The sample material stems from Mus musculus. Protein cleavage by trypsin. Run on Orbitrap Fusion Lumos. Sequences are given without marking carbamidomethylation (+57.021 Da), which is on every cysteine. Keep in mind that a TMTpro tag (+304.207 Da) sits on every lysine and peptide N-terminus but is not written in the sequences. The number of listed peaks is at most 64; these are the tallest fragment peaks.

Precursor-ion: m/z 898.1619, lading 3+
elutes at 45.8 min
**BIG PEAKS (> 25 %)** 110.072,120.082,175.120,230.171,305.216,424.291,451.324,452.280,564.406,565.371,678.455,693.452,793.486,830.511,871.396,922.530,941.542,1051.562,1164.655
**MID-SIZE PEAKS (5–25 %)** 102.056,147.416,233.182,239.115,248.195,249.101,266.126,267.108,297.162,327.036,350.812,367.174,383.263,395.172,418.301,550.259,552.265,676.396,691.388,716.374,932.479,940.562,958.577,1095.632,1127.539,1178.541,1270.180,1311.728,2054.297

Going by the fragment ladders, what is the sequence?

The precursor m/z of 898.1619 at charge 3+ translates to a neutral mass of 2691.464 Da.

In the y series, reading runs from the C-terminus and begins at water plus a proton (19.018):
y1 451.324: +432.306 = K(+304.21)
y2 564.406: +113.082 = L/I
y3 693.452: +129.046 = E
y4 830.511: +137.059 = H
y5 958.577: +128.066 = Q
y6 1095.632: +137.055 = H
From the final y ion to the whole peptide (MH+): 1596.84 = a gap, not read here

b ions in order from the N-terminus, measured from a proton (1.007):
b1 452.280: +451.273 = F with the terminal +304.21
b2 565.371: +113.091 = L/I
b3 678.455: +113.084 = L/I
b4 793.486: +115.031 = D
b5 922.530: +129.044 = E
b6 1051.562: +129.032 = E
b7 1164.655: +113.093 = L/I
b8 1311.728: +147.073 = F

b 1311.728 plus y 1095.632 differs from the neutral mass plus two protons by 286.12 = a gap, not read here

Combined: FLLDEELF{286.12}HQHELK. These steps give only the mass of each gap. Read L as L or I.

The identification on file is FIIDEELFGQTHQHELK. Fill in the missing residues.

286.12: GQT, 286.128 by calculation
Calculated mass 2691.452 Da; observed 2691.464 Da.

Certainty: high
Ion assignments:
ion	m/z
immonium E	102.056
immonium H	110.072
immonium F	120.082
int. TH	239.115
int. HQ	266.126
intact tag	305.216
int. QTH	367.174
int. QHE	395.172
a1	424.291
y1	451.324
b1	452.280
y2	564.406
b2	565.371
b3	678.455
y9^2+	691.388
y3	693.452
b4	793.486
y4	830.511
b5	922.530
y5-H2O	940.562
y5-NH3	941.542
y5	958.577
b6	1051.562
y6	1095.632
b7	1164.655
b8	1311.728